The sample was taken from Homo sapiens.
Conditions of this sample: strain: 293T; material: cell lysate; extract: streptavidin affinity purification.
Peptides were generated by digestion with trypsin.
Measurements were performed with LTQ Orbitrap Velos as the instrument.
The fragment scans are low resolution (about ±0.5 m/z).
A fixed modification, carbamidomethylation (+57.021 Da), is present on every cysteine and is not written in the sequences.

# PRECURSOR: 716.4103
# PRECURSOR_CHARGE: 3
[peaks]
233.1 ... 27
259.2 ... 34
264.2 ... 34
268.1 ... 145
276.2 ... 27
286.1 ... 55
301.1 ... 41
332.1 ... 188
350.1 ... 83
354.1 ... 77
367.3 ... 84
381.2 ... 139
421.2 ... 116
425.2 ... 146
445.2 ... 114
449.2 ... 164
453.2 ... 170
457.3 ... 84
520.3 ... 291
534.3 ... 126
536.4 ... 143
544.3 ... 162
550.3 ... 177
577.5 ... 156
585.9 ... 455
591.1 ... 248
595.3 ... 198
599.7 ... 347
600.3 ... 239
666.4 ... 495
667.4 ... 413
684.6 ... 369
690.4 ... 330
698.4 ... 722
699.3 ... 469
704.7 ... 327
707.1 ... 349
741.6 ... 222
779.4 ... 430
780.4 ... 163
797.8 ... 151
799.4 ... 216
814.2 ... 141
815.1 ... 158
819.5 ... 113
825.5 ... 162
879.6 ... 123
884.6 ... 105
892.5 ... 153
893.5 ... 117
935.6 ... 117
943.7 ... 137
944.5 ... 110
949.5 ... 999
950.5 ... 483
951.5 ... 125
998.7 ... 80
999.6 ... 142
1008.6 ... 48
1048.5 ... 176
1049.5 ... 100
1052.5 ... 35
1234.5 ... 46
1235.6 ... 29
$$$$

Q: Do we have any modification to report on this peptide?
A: Yes, modified as follows: a heavy SILAC label on R2, a SILAC label on K6 and a SILAC label on K18.

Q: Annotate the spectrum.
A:
y9: 949.5
y6: 666.4
y9 isotope: 950.5
y7: 779.4
b11++: 684.6
b9++: 599.7
b4: 520.3
b12++: 741.6
b6: 799.4
y5: 595.3
b8++: 550.3
y10: 1048.5
y7 isotope: 780.4
y8: 892.5
b15++: 884.6
y10 isotope: 1049.5
y17-H2O++: 1008.6
y11: 1234.5
b2-NH3: 259.2
y11 isotope: 1235.6
b2: 276.2

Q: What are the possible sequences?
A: IR[Label:13C(6)]EDFK[Label:2H(4)]NWVGILATNTQK[Label:2H(4)] 99%

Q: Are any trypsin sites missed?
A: No, none.

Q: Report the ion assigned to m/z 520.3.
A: Assignment for m/z 520.3: b4, i.e. the first 4 residues (IRED), charge 1+.

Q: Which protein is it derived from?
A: Interferon-induced GTP-binding protein Mx2 (MX2, P20592), residues 454 to 471.

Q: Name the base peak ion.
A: The ion y9 gives the peak at m/z 949.5; it corresponds to the last 9 residues (GILATNTQK), charge 1+.